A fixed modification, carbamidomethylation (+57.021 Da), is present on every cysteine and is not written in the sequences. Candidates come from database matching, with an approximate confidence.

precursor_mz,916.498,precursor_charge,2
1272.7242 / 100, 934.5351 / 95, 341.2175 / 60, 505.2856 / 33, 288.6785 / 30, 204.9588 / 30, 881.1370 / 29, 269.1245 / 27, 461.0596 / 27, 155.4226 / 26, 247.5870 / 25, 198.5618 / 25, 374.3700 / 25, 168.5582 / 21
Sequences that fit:
1. TATGTQPLQPAPVTQPPK, 0.60
2. something else, 0.40
Peak identities: 341.22 = y(3), 934.54 = y(9), 1272.72 = y(12)

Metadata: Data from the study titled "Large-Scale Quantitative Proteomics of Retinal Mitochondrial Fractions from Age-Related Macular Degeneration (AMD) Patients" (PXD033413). In terms of species, the sample is from Homo sapiens. Sample conditions: material: retinal pigment epithelium, organelle-enriched fraction; clinical group: no AMD (Minnesota Grading System stage 1). Proteolytic enzyme: trypsin. The mass spectrometer was Orbitrap Fusion Lumos.